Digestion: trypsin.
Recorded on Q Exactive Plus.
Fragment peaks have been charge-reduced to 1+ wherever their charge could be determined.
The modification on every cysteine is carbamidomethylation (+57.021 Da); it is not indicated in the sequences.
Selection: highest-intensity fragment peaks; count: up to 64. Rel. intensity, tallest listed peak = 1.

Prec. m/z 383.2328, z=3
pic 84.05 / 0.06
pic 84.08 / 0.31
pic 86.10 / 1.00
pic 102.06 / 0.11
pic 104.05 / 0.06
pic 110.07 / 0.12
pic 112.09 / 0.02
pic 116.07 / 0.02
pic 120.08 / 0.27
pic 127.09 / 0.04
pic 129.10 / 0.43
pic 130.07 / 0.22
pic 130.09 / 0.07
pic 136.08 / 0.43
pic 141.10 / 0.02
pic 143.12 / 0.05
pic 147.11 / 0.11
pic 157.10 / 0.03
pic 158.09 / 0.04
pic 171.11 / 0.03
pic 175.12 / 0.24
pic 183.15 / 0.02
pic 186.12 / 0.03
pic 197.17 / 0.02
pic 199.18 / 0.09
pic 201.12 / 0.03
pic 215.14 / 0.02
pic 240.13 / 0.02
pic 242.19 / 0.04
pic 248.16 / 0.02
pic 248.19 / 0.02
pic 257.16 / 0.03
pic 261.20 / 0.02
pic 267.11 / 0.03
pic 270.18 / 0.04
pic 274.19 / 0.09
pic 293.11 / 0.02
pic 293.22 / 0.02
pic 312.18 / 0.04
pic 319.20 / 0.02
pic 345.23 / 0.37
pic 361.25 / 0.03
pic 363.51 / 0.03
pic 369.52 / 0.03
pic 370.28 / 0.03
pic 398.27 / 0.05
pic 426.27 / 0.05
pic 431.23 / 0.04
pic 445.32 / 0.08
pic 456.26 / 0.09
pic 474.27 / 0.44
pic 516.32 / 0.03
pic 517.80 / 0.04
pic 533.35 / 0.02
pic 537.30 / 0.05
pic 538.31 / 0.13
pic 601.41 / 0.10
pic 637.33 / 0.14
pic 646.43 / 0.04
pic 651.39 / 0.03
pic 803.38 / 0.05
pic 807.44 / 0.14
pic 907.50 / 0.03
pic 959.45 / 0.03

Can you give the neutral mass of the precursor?
1146.677 Da, obtained as 3 × (m/z − 1.00728).

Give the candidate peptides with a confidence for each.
{"IKVGLYEAVR": 0.99}

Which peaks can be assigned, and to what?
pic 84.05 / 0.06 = Imm-E-H2O
pic 84.08 / 0.31 = Imm-K-NH3
pic 86.10 / 1.00 = Imm-L/I
pic 102.06 / 0.11 = Imm-E
pic 104.05 / 0.06 = none
pic 110.07 / 0.12 = none
pic 112.09 / 0.02 = Imm-R-NH3
pic 116.07 / 0.02 = none
pic 120.08 / 0.27 = none
pic 127.09 / 0.04 = none
pic 129.10 / 0.43 = VG-CO internal
pic 130.07 / 0.22 = none
pic 130.09 / 0.07 = none
pic 136.08 / 0.43 = Imm-Y
pic 141.10 / 0.02 = none
pic 143.12 / 0.05 = GL-CO internal
pic 147.11 / 0.11 = none
pic 157.10 / 0.03 = VG internal
pic 158.09 / 0.04 = y1-NH3
pic 171.11 / 0.03 = GL internal
pic 175.12 / 0.24 = y1
pic 183.15 / 0.02 = none
pic 186.12 / 0.03 = none
pic 197.17 / 0.02 = none
pic 199.18 / 0.09 = none
pic 201.12 / 0.03 = none
pic 215.14 / 0.02 = none
pic 240.13 / 0.02 = none
pic 242.19 / 0.04 = b2
pic 248.16 / 0.02 = none
pic 248.19 / 0.02 = none
pic 257.16 / 0.03 = y2-NH3
pic 261.20 / 0.02 = none
pic 267.11 / 0.03 = none
pic 270.18 / 0.04 = VGL internal
pic 274.19 / 0.09 = y2
pic 293.11 / 0.02 = YE internal
pic 293.22 / 0.02 = none
pic 312.18 / 0.04 = none
pic 319.20 / 0.02 = none
pic 345.23 / 0.37 = y3
pic 361.25 / 0.03 = none
pic 363.51 / 0.03 = none
pic 369.52 / 0.03 = none
pic 370.28 / 0.03 = a4
pic 398.27 / 0.05 = b4
pic 426.27 / 0.05 = none
pic 431.23 / 0.04 = none
pic 445.32 / 0.08 = none
pic 456.26 / 0.09 = y4-H2O
pic 474.27 / 0.44 = y4
pic 516.32 / 0.03 = none
pic 517.80 / 0.04 = y9^2
pic 533.35 / 0.02 = none
pic 537.30 / 0.05 = none
pic 538.31 / 0.13 = none
pic 601.41 / 0.10 = none
pic 637.33 / 0.14 = y5
pic 646.43 / 0.04 = none
pic 651.39 / 0.03 = none
pic 803.38 / 0.05 = none
pic 807.44 / 0.14 = y7
pic 907.50 / 0.03 = none
pic 959.45 / 0.03 = none

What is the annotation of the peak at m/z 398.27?
m/z 398.27 = b4; the first 4 residues (IKVG), charge 1+.

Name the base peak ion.
It is Imm-L/I at m/z 86.10: the immonium ion of leucine or isoleucine.